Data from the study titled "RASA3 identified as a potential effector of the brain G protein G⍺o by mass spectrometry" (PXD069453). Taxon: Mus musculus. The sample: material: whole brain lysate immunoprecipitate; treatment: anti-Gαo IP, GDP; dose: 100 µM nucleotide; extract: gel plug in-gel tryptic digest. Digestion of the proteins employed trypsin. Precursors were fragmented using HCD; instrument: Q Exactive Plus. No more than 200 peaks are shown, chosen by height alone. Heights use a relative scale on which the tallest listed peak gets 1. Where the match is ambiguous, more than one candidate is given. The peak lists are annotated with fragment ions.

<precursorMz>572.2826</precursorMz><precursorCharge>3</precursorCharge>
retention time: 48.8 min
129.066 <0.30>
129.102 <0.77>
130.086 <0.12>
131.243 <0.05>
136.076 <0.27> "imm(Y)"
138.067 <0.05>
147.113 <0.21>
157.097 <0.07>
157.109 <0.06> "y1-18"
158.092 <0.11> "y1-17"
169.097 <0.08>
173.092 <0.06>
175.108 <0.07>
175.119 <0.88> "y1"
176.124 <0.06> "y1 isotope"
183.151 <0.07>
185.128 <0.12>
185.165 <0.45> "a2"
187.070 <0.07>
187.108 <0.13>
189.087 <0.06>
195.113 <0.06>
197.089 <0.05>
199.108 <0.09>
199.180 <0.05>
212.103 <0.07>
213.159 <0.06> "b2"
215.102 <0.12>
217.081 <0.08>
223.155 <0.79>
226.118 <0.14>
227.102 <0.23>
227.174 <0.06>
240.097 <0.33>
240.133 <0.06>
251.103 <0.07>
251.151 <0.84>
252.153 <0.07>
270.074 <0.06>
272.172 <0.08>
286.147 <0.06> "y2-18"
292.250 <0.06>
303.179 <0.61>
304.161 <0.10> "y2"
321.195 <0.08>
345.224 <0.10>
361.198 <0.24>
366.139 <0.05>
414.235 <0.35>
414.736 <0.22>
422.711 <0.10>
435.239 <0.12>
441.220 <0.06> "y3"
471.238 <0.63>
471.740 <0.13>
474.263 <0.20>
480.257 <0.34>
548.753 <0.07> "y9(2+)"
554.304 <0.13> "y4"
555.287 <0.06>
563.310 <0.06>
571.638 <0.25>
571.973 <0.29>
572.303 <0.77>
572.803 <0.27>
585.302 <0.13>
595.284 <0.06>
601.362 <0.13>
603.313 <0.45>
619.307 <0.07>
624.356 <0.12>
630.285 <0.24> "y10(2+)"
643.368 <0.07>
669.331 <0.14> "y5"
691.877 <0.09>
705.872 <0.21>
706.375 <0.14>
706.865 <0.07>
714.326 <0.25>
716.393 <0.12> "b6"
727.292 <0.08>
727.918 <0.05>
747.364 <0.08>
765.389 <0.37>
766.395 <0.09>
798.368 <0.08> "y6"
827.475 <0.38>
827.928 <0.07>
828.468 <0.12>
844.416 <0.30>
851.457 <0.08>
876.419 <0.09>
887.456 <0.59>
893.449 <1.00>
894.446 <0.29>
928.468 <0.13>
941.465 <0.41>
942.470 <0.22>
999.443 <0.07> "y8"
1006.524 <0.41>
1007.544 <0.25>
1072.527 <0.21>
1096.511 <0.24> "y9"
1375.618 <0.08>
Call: VIKDYPSNEDLHER
Certainty: confident
Next best: none close
Molecular formula: C74H115N21O26; Theoretical neutral mass: 1713.8322 Da; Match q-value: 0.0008; Organism: Mus musculus; Observed mass: 1713.826 Da